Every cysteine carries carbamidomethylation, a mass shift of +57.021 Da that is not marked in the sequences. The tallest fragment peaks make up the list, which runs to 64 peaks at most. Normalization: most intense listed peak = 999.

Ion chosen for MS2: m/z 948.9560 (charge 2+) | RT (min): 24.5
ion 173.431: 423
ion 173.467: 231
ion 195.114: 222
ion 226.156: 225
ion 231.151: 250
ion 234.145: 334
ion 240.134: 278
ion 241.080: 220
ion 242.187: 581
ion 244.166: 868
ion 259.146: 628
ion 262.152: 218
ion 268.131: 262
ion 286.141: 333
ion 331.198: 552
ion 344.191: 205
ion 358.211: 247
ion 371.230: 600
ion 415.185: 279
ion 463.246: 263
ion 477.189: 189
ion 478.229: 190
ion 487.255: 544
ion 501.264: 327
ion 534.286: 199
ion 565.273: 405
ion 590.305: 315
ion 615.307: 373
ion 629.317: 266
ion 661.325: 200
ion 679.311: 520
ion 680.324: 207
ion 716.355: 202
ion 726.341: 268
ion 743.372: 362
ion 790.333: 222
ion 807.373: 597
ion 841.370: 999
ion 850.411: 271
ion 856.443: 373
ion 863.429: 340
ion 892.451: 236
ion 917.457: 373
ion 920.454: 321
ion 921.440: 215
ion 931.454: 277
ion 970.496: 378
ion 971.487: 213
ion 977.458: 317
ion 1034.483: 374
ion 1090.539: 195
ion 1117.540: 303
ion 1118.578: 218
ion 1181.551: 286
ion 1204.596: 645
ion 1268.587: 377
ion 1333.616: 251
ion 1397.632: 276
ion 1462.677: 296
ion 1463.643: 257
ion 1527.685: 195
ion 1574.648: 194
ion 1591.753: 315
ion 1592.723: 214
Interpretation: LKEEESFNIQNSM[Oxidation]SPK, probability 99%
Modifications: oxidation on M13
Elemental formula: C80H129N21O30S
Theoretical neutral mass: 1895.8935 Da
Precursor error: +2.1 ppm
Explained intensity: 47%
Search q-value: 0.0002
Source protein: Chondroitin sulfate proteoglycan 5 (Cspg5, Q71M36)
Protein positions: 530-545
Taxon: Mus musculus
Residues the ladder does not order: L1-K2, P15-K16
Peak annotations:
  226.156 y(2)-H2O
  242.187 b(2)
  244.166 y(2)
  331.198 y(3)
  371.230 b(3)
  478.229 y(4)
  501.264 y(5)-CH4SO
  565.273 y(5)
  615.307 y(6)-CH4SO
  629.317 b(5)
  679.311 y(6)
  716.355 b(6)
  743.372 y(7)-CH4SO
  790.333 y(7)-NH3
  807.373 y(7)
  863.429 b(7)
  920.454 y(8)
  970.496 y(9)-CH4SO
  977.458 b(8)
  1034.483 y(9)
  1090.539 b(9)
  1181.551 y(10)
  1204.596 y(11)-CH4SO
  1268.587 y(11)
  1397.632 y(12)
  1462.677 y(13)-CH4SO

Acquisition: The sample derives from Mus musculus. The study tests whether a peripheral nerve crush injury triggers dystonia-like movement in mice carrying the DYT-TOR1A knock-in mutation, compared with wild-type mice. Cortex, striatum and cerebellum from injured and naive animals were profiled by proteomics as part of a multi-omic analysis. Conditions of this sample: material: cerebral cortex; treatment: naive (no nerve injury); fraction: 5. Digestion: trypsin. Instrument and fragmentation method: Orbitrap Fusion, HCD.